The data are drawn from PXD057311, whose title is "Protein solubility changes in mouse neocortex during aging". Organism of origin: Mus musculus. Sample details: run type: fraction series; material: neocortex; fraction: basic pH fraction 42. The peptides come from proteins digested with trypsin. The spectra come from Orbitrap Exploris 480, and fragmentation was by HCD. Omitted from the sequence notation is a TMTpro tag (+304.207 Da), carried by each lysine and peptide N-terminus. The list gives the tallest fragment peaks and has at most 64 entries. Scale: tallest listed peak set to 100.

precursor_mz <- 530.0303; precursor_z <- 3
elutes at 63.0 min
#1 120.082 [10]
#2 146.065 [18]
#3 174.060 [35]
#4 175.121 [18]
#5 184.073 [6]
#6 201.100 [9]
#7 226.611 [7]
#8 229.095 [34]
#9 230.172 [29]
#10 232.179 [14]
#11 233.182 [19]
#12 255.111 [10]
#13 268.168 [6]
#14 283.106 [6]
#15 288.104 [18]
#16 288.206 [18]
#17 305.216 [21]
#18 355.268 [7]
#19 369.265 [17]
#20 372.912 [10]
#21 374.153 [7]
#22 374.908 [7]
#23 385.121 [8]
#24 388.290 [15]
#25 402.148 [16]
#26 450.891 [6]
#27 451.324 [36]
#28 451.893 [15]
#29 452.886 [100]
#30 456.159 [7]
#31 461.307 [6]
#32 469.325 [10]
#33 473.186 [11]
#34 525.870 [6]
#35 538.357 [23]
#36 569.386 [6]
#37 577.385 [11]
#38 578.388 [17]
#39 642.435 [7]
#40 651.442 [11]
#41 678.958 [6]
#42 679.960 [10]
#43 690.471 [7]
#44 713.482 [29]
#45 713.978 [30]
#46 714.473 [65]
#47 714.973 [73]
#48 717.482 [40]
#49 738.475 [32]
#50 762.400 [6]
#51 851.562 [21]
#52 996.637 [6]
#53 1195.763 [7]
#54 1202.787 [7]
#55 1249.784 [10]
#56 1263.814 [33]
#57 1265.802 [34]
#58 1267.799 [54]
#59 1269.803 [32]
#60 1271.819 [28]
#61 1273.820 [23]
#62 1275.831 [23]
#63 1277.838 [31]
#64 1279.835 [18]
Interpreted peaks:
  175.121 y(1)
  288.206 y(2)
  305.216 tag ion
  369.265 b(1)++
  525.870 b(4)++
  538.357 y(4)
  642.435 b(6)-NH3++
  738.475 y(6)
  851.562 y(7)
Suggested sequence: KLLSLHLR (0.85) or KLSLLHLR (0.05)
The peaks leave doubt about the order of one residue pair.
Elemental formula: C61[13C]14H132N16[15N]4O16
Calculated mass: 1587.0481 Da
Precursor mass error: +13.2 ppm
Bonds covered: 5 of 7
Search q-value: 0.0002
Species: Mus musculus